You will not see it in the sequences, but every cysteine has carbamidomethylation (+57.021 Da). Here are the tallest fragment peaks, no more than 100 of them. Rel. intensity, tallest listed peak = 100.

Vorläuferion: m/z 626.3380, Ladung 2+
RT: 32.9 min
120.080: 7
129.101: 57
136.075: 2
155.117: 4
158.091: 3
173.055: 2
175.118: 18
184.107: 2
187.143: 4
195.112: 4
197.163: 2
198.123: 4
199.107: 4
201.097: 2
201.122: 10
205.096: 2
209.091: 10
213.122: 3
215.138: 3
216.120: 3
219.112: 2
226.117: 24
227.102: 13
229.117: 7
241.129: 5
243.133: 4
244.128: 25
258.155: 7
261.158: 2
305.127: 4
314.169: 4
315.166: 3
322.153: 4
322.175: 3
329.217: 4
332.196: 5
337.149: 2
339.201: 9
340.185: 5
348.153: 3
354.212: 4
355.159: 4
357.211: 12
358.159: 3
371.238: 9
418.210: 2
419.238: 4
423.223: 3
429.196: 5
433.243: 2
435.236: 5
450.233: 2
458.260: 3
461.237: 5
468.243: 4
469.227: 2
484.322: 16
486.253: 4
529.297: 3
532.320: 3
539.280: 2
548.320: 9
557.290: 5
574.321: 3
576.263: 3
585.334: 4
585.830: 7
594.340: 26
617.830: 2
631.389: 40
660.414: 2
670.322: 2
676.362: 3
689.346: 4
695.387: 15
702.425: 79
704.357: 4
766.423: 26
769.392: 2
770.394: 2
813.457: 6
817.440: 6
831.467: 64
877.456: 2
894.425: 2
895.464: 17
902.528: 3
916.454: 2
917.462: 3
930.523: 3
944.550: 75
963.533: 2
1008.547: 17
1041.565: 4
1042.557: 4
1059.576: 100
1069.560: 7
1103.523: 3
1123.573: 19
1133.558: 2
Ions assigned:
120.080 → imm F
158.091 → y1-NH3
175.118 → y1
226.117 → b2-H2O
227.102 → b2-NH3
244.128 → b2
258.155 → y2-CH4SO
305.127 → y2-NH3
314.169 → int. LEA
322.153 → y2
329.217 → a3
332.196 → int. AFL
339.201 → b3-H2O
340.185 → b3-NH3
348.153 → int. EAF
357.211 → b3
358.159 → int. DLE
371.238 → y3-CH4SO
418.210 → y3-NH3
429.196 → int. DLEA
435.236 → y3
458.260 → a4
461.237 → int. LEAF
468.243 → b4-H2O
469.227 → b4-NH3
484.322 → y4-CH4SO
486.253 → b4
529.297 → a5
539.280 → b9^2
548.320 → y4
557.290 → b5
594.340 → parent-CH4SO^2
617.830 → parent-NH3^2
631.389 → y5-CH4SO
676.362 → a6
695.387 → y5
702.425 → y6-CH4SO
704.357 → b6
766.423 → y6
817.440 → b7
831.467 → y7-CH4SO
877.456 → y7-H2O
895.464 → y7
902.528 → a8
930.523 → b8
944.550 → y8-CH4SO
1008.547 → y8
1059.576 → y9-CH4SO
1123.573 → y9
Potential peptides:
1. KDLEAFLIM[Oxidation]R: very high, 99%
PTMs: oxidation on M9; Calculated mass: 1250.6693 Da; Cleavages seen: 9 of 9; Order not shown by the fragments: none

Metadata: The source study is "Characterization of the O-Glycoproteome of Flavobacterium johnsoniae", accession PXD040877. The sample was sourced from Flavobacterium johnsoniae UW101. Cells fractionated into membrane, soluble and culture fluid; SDS-PAGE, 12 gel bands excised, in-gel trypsin digestion; label-free LC-MS/MS on Orbitrap Fusion Lumos. The sample: strain: UW101; material: soluble fraction; extract: SDS-PAGE gel bands, trypsin digest. The protease here was trypsin. The mass spectrometer was Orbitrap Fusion Lumos.